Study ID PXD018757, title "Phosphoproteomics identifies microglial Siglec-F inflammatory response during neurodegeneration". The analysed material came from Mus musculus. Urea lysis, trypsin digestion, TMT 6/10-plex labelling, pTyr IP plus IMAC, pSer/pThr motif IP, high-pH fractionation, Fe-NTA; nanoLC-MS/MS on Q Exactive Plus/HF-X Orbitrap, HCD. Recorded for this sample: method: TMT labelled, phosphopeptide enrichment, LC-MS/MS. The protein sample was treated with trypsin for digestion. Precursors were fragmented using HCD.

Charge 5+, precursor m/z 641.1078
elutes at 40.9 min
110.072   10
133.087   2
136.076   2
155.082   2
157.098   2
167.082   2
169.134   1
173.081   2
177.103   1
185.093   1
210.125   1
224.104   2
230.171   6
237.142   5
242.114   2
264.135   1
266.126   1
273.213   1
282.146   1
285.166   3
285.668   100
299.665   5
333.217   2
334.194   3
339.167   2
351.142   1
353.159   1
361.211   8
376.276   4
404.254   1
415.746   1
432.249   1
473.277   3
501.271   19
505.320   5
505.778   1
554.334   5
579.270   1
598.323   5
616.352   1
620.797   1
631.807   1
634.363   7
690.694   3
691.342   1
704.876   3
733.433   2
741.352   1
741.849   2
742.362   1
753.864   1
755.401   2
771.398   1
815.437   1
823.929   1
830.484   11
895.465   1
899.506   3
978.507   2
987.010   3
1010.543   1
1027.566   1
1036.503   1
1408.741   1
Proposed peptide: [TMT6plex]-MAS[Phospho]PPPSGPPSAAHTPFHQS[Phospho]PVEEK[TMT6plex] [0.99]
Modifications: a TMT 6/10/11-plex tag on the N-terminus, phosphorylation on S3, phosphorylation on S20 and a TMT 6/10/11-plex tag on K25
Formula: C130[13C]8H213N33[15N]2O46P2S
Calculated mass: 3200.4809 Da
Mass error: +6.8 ppm
Share of listed intensity explained: 40%
Backbone bonds with an ion: 10 of 24
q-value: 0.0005
Source protein: Microtubule-associated protein 1A (Map1a, Q9QYR6)
Location: 989-1013
Observed mass: 3200.503 Da
Stretches of unproven order: S3-S7, G8-T15, P16-F17, H18-S20
Peak annotations: {"H immonium": 110.07, "int(PSG-H2O)": 224.10, "cleaved tag": 230.17, "int(PSG)": 242.11, "int(PPS-H2O)": 264.14, "int(PPS)": 282.15, "a1": 333.22, "int(PPSG)": 339.17, "b1": 361.21, "y1": 376.28, "a2": 404.25, "y5^2": 415.75, "b2": 432.25, "b3-H3PO4": 501.27, "y2": 505.32, "b4-H3PO4": 598.32, "y3-H2O": 616.35, "y8^2": 631.81, "y3": 634.36, "y10-H3PO4^2": 704.88, "y4": 733.43, "y18^3": 742.36, "y10^2": 753.86, "y11-H3PO4^2": 755.40, "y12-H3PO4^2": 823.93, "y5": 830.48, "y6-H3PO4": 899.51, "y16-H3PO4^2": 987.01, "y7-H3PO4": 1027.57, "y10-H3PO4": 1408.74}